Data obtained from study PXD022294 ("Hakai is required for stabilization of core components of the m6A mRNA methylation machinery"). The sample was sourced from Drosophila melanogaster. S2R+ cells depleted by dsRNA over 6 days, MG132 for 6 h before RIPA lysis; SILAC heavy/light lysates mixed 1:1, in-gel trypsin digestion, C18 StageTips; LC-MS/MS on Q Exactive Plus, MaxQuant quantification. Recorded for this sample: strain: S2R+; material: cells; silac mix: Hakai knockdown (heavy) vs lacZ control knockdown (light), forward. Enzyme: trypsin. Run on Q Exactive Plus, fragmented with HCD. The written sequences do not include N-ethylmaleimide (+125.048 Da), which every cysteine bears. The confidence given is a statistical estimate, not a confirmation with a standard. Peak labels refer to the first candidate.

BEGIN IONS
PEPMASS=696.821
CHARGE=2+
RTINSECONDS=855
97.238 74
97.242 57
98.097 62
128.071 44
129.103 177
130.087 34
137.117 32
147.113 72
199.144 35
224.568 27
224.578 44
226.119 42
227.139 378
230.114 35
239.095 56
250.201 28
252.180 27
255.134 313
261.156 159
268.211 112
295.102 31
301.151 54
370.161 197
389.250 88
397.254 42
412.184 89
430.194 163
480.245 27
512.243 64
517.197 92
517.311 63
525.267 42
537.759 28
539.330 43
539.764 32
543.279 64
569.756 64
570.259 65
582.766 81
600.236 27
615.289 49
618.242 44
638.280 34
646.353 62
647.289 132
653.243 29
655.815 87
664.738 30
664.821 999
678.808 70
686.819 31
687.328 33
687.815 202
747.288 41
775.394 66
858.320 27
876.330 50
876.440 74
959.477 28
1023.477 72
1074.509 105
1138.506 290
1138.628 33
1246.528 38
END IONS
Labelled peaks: [(147.113, "y1"), (261.156, "y2"), (389.250, "y3"), (517.311, "y4"), (646.353, "y5"), (775.394, "y6"), (876.440, "y7"), (1023.477, "y8"), (512.243, "y8^2"), (1138.506, "y9"), (569.756, "y9^2"), (255.134, "b2"), (370.161, "b3"), (517.197, "b4"), (618.242, "b5"), (747.288, "b6"), (876.330, "b7"), (1246.528, "b10"), (129.103, "y1-18"), (130.087, "y1-17"), (959.477, "y8-64"), (480.245, "y8-64^2"), (1074.509, "y9-64"), (537.759, "y9-64^2"), (600.236, "b5-18"), (858.320, "b7-18"), (98.097, "a1"), (227.139, "a2"), (664.821, "precursor-64^2"), (687.815, "precursor-18^2"), (570.259, "y9^2 13C")]
Proposed sequence: [Delta:H(2)C(2)]-VEDM[Oxidation]TEEQKNK (0.70); or something else (0.30)